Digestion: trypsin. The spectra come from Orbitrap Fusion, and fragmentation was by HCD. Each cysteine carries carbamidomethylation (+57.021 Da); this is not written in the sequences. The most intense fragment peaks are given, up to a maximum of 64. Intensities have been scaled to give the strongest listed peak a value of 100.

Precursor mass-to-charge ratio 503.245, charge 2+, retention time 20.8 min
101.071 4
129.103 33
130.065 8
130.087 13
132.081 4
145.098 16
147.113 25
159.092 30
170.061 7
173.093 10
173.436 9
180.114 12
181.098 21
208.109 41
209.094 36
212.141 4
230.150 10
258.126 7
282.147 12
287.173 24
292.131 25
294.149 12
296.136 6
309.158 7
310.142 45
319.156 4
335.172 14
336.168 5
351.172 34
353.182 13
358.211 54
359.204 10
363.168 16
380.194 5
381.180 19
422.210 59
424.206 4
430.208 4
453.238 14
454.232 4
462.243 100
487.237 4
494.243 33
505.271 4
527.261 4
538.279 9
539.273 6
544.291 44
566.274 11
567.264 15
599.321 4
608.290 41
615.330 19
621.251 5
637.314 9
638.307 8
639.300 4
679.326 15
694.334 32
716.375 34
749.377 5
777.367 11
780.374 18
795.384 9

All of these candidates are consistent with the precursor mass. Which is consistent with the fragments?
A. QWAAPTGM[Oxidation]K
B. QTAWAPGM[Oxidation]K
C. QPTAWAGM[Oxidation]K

(C)
Per candidate, the matched b and y ions number 3 for A, 4 for B and 7 for C.

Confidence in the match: 99%
Peak labels: 101.071 a1 | 129.103 y1-H2O | 130.087 y1-NH3 | 145.098 int(TA-CO) | 147.113 y1 | 159.092 imm(W) | 173.093 int(TA) | 208.109 b2-H2O | 209.094 b2-NH3 | 230.150 y2-CH4SO | 258.126 int(AW) | 287.173 y3-CH4SO | 294.149 y2 | 296.136 y5-NH3^2 | 309.158 b3-H2O | 310.142 b3-NH3 | 351.172 y3 | 358.211 y4-CH4SO | 380.194 b4-H2O | 381.180 b4-NH3 | 422.210 y4 | 430.208 y8-H2O^2 | 494.243 prec-H2O^2 | 527.261 int(PTAWA) | 544.291 y5-CH4SO | 566.274 b5-H2O | 567.264 b5-NH3 | 608.290 y5 | 615.330 y6-CH4SO | 637.314 b6-H2O | 679.326 y6 | 694.334 b7-H2O | 716.375 y7-CH4SO | 780.374 y7 | 795.384 b8-CH4SO